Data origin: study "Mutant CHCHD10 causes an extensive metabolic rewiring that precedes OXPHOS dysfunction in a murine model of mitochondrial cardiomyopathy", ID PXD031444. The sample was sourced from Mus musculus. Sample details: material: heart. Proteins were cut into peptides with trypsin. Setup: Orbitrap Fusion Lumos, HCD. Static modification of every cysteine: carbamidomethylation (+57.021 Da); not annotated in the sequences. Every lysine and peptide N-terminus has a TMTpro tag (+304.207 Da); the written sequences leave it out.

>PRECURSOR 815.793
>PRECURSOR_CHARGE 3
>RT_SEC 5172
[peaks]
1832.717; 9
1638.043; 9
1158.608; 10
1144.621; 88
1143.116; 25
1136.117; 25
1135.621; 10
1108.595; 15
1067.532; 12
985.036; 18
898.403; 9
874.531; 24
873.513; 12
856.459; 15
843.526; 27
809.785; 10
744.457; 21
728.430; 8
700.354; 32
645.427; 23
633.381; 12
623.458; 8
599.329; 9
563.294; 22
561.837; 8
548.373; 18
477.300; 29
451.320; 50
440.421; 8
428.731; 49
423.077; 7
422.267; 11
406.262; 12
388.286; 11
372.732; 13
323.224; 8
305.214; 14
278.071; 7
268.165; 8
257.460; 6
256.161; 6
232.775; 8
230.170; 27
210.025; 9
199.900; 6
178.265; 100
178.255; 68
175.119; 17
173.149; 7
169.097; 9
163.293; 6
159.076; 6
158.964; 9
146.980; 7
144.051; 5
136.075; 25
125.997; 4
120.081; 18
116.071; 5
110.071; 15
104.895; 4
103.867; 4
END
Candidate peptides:
1) TAPAVVYIEILDRHPFSGR (99%)
Intensity explained: 36% | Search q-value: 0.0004 | Protein match: Serine protease HTRA2, mitochondrial (Htra2, Q9JIY5) | Precursor neutral mass: 2444.357 Da
Interpreted peaks:
175.119	y1
563.294	y5
700.354	y6
856.459	y7
428.731	y7 2+
599.329	y10 2+
985.036	y17 2+
406.262	b1
477.300	b2
744.457	b5
843.526	b6
873.513	b13 2+
1136.117	b18 2+
1067.532	y9-NH3
809.785	prec-H2O 3+
268.165	int. PAV
110.071	Imm-H
120.081	Imm-F
136.075	Imm-Y
305.214	tag ion